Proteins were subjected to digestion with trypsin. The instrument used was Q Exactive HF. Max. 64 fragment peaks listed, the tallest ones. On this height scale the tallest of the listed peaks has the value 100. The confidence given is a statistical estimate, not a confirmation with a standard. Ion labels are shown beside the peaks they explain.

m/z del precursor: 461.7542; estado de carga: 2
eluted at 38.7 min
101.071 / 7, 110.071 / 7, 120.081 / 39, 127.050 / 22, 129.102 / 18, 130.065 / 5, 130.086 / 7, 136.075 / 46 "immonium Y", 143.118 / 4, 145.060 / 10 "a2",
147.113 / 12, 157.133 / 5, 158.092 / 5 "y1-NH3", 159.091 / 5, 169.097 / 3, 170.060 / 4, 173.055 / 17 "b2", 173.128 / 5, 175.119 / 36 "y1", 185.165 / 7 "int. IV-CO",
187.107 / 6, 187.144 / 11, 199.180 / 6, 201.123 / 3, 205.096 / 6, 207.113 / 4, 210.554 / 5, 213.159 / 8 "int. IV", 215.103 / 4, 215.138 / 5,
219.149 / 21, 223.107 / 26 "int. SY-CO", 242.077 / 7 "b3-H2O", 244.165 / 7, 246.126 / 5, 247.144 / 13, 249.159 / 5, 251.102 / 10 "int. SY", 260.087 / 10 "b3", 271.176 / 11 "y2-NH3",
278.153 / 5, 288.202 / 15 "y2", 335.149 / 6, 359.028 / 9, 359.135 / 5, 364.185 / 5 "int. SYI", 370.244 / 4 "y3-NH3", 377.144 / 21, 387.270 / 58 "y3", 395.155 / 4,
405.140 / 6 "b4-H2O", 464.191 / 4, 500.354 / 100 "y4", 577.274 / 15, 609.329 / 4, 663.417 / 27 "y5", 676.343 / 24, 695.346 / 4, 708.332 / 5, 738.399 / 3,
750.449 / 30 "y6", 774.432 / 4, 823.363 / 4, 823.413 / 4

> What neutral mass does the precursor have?
Neutral mass = 2 × (m/z − 1.00728) = 921.494 Da.

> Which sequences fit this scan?
GDSYIVLR, probability 99%

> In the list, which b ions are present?
b2 and b3.

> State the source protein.
Gelsolin-like protein 1 (LOC116299199, A0A6P8I8X3, Actinia tenebrosa), residues 72 to 79.

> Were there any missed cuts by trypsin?
Missed sites: 0.